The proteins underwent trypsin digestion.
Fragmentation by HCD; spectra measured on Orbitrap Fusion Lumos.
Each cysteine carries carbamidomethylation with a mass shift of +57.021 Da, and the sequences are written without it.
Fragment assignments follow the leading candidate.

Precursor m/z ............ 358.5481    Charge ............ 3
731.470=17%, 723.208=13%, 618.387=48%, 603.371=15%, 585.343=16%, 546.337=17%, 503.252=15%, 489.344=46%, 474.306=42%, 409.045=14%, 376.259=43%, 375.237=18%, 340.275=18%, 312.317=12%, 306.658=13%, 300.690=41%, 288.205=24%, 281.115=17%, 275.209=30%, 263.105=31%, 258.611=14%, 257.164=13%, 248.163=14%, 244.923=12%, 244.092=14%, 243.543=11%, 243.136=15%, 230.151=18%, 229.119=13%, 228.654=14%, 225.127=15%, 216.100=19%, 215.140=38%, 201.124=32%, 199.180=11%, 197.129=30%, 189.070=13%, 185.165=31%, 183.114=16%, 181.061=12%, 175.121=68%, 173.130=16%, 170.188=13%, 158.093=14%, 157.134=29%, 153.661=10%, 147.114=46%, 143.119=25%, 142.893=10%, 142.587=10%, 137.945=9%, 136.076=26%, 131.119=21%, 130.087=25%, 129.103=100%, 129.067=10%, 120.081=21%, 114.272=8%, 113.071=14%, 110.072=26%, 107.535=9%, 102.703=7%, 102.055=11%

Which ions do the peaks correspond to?
147.114 y1 +K; 275.209 y2 +K; 376.259 y3 +T; 489.344 y4 +I; 618.387 y5 +E; 731.470 y6 +L; 244.092 b2 +NE; 129.103 y1-H2O; 130.087 y1-NH3; 300.690 y5-H2O^2; 216.100 a2; 102.055 immonium E

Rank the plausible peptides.
NEVLEITKK (99%)